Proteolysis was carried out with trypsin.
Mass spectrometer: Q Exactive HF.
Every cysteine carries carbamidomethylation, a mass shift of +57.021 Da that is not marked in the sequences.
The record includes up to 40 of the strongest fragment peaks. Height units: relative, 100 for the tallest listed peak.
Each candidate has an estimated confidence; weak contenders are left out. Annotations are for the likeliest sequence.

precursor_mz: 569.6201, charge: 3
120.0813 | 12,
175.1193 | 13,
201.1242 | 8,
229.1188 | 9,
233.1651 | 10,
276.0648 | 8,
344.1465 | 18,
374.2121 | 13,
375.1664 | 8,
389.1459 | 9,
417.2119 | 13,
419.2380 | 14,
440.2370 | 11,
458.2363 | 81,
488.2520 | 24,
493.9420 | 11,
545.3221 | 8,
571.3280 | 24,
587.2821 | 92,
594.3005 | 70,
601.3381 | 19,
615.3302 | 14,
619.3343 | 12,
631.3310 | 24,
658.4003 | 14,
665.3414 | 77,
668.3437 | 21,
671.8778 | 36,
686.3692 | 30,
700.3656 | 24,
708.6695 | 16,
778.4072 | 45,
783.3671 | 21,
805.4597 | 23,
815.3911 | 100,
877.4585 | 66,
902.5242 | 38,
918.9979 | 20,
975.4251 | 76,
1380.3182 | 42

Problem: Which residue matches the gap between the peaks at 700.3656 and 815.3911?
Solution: A residue mass of 115.0269, that of aspartate (D), matches the observed gap of 115.0255.

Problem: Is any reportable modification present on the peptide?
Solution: None to report.

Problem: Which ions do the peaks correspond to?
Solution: y1 175.1193 | y4 458.2363 | y5 587.2821 | y6 700.3656 | y7 815.3911 | y8 975.4251 | b5-H2O 488.2520 | b6-H2O 601.3381

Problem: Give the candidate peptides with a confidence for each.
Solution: YAALSILCDIEGPER (99%)

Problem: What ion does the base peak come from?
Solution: The peak at m/z 815.3911 belongs to y7, i.e. the last 7 residues (DIEGPER), charge 1+.

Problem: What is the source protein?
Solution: Aminopeptidase N (TGVEG_224350, B9Q7I4, Toxoplasma gondii), residues 1257 to 1271; number of other genes with the same peptide: 1.

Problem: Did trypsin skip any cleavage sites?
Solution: None present.

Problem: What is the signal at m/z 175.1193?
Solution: m/z 175.1193: y1, the last residue (R), charge 1+.